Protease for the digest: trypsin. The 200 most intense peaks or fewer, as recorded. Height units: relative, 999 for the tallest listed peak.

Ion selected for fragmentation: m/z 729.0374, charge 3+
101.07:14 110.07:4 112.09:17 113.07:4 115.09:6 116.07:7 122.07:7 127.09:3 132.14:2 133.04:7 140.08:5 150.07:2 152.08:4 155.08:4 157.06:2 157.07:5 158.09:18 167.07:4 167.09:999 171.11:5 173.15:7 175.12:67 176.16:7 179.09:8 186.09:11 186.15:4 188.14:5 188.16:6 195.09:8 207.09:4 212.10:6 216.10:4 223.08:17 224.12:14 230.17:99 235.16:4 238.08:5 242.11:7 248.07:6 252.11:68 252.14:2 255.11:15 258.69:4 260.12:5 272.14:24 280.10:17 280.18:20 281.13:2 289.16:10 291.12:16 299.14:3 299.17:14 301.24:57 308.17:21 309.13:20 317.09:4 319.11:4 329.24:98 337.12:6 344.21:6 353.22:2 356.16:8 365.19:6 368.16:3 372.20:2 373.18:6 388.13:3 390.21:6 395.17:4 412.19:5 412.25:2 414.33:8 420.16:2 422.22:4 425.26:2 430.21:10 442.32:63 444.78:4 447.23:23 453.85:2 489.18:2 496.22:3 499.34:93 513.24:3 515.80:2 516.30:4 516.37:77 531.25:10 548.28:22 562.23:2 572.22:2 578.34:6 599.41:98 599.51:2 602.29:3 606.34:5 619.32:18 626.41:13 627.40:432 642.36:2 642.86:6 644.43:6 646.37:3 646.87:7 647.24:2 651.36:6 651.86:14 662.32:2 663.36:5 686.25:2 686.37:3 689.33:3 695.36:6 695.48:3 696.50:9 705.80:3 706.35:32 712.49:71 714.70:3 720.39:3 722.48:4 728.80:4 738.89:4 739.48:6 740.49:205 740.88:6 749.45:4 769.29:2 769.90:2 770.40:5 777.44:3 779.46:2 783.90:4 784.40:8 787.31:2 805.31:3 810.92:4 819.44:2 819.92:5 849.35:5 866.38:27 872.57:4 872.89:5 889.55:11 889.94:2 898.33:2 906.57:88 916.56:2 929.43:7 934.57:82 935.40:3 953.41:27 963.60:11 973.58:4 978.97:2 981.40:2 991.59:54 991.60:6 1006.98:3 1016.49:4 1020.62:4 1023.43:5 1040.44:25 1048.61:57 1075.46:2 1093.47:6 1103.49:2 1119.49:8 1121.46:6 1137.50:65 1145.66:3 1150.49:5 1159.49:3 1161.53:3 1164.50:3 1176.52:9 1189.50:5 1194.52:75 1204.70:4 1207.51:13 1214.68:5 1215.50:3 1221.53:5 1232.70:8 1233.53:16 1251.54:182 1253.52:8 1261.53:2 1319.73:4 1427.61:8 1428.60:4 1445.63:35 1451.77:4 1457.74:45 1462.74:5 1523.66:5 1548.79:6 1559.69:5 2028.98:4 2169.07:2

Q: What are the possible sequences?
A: [+229.1629]-VLGQLH[+57.0215]GGPSSC[+57.0215]SATGTNR, 0.90

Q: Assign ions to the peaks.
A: 175.12 is y1, 289.16 is y2, 390.21 is y3, 447.23 is y4, 548.28 is y5, 619.32 is y6, 706.35 is y7, 866.38 is y8, 953.41 is y9, 1040.44 is y10, 1137.50 is y11, 1194.52 is y12, 1251.54 is y13, 1445.63 is y14, 329.24 is b1, 442.32 is b2, 499.34 is b3, 627.40 is b4, 740.49 is b5, 934.57 is b6, 991.59 is b7, 1048.61 is b8, 1145.66 is b9, 1232.70 is b10, 1319.73 is b11, 783.90 is b13++, 158.09 is y1-NH3, 272.14 is y2-NH3, 372.20 is y3-H2O, 373.18 is y3-NH3, 430.21 is y4-NH3, 531.25 is y5-NH3, 602.29 is y6-NH3, 849.35 is y8-NH3, 935.40 is y9-H2O, 1119.49 is y11-H2O, 1176.52 is y12-H2O, 1233.53 is y13-H2O, 1427.61 is y14-H2O, 722.48 is b5-H2O, 916.56 is b6-H2O, 973.58 is b7-H2O, 515.80 is b8-H2O++, 1214.68 is b10-H2O, 651.36 is b11-H2O++, 651.86 is b11-NH3++, 889.94 is b16-NH3++, 301.24 is a1, 414.33 is a2, 599.41 is a4, 712.49 is a5, 906.57 is a6, 963.60 is a7, 1020.62 is a8, 1204.70 is a10, 127.09 is int. GP-CO, 155.08 is int. GP, 171.11 is int. LG, 186.09 is int. GQ, 212.10 is int. GGP, 216.10 is int. TN, 224.12 is int. H[+57.0215]G-CO, 242.11 is int. GPS, 248.07 is int. SC[+57.0215], 252.11 is int. H[+57.0215]G, 260.12 is int. SAT, 280.18 is int. LH[+57.0215]-CO, 299.14 is int. GGPS, 299.17 is int. LGQ, 308.17 is int. LH[+57.0215], 309.13 is int. H[+57.0215]GG, 319.11 is int. C[+57.0215]SA, 365.19 is int. LH[+57.0215]G, 412.25 is int. LGQL, 420.16 is int. C[+57.0215]SAT, 422.22 is int. LH[+57.0215]GG, 101.07 is immonium Q, 110.07 is immonium H, 112.09 is immonium R-NH3, 133.04 is immonium C(cam), 230.17 is cleaved tag

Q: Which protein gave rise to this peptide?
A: Protease 1 (P15636, Achromobacter lyticus), residues 410 to 428.

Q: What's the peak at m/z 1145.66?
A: m/z 1145.66 is labelled b9, which refers to the first 9 residues (VLGQLHGGP), charge 1+.